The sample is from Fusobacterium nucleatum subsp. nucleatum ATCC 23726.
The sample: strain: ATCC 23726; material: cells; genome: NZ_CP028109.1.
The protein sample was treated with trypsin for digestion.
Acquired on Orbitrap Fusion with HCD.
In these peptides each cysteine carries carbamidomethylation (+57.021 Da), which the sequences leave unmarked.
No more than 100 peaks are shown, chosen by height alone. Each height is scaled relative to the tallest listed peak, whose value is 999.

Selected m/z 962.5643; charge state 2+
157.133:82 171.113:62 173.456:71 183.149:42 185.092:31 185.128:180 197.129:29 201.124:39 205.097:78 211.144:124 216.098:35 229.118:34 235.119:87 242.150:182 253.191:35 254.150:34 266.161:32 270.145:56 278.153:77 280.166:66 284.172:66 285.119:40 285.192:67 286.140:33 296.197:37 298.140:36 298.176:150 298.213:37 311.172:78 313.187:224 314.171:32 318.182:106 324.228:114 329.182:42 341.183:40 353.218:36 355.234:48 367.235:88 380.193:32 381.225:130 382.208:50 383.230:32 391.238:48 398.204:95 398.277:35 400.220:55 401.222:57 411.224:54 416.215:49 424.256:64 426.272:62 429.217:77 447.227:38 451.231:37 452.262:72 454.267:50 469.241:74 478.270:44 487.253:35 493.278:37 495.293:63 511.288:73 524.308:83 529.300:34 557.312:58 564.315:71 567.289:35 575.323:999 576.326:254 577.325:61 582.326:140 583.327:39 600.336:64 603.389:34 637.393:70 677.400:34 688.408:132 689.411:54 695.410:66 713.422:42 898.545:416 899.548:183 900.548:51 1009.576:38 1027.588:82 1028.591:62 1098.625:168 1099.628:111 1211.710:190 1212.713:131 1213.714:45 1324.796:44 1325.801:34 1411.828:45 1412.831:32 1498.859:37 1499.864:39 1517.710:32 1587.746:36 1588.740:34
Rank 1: IAIGASSIIAEPLLPSLMK (confidence 0.99)
Modified residues: none
Formula: C88H154N20O25S
Calculated monoisotopic mass: 1923.1115 Da
Mass error: +1.3 ppm
Cleavages seen: 15 of 18
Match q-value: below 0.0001
Protein match: Transcriptional regulator, LysR family (HMPREF0397_1536, D5REA1)
Position in protein: 100-118
Organism: Fusobacterium nucleatum
Residues whose order the peaks leave open: I1-A2, P12-L13, M18-K19
Interpreted peaks:
  157.133 a2
  171.113 int. IG
  183.149 int. PL-CO
  185.092 int. PS
  185.128 b2
  201.124 int. SI
  211.144 int. PL
  216.098 int. GAS
  242.150 int. AIG
  278.153 y2
  280.166 int. LPS-H2O
  298.140 int. AEP
  298.176 int. LPS
  298.213 b3
  313.187 int. AIGA
  314.171 int. IAE
  324.228 int. PLL
  329.182 int. IGAS
  355.234 b4
  391.238 y3
  398.277 a5
  411.224 int. IAEP
  426.272 b5
  429.217 int. PSLM
  478.270 y4
  495.293 b6-H2O
  557.312 y5-H2O
  575.323 y5
  576.326 y5 iso1
  577.325 y5 iso2
  582.326 b7-H2O
  583.327 b7-H2O iso1
  600.336 b7
  688.408 y6
  689.411 y6 iso1
  695.410 b8-H2O
  713.422 b8
  898.545 y8
  899.548 y8 iso1
  900.548 y8 iso2
  1009.576 y9-H2O
  1027.588 y9
  1028.591 y9 iso1
  1098.625 y10
  1099.628 y10 iso1
  1211.710 y11
  1212.713 y11 iso1
  1213.714 y11 iso2
  1324.796 y12
  1325.801 y12 iso1
  1411.828 y13
  1412.831 y13 iso1
  1498.859 y14
  1499.864 y14 iso1